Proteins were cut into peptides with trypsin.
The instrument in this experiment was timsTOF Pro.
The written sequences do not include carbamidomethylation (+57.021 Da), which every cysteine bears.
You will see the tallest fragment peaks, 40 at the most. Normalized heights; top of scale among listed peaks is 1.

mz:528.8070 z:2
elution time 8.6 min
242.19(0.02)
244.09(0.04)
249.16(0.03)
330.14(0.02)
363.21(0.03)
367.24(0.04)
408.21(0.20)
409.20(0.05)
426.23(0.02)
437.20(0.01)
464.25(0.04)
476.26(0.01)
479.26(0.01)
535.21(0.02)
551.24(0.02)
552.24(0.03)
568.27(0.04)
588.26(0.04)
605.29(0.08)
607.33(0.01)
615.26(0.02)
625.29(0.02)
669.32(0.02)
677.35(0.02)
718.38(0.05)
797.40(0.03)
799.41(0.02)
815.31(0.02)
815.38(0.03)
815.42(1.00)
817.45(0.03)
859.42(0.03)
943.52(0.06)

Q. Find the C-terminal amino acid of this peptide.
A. Lysine, K.

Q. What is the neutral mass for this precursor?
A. 1055.599 Da, calculated as (m/z − 1.00728) × 2.

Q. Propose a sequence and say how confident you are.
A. IKPIENNTK
Confidence in the match: almost certain, 99%

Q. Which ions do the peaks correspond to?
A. {"605.29": "y5", "718.38": "y6", "815.42": "y7", "408.21": "y7(2+)", "943.52": "y8", "242.19": "b2", "588.26": "y5-17", "330.14": "internal NNT", "568.27": "internal PIENN", "669.32": "internal PIENNT"}

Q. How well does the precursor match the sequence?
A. The error is +1.8 ppm, given a calculated m/z of 528.8060.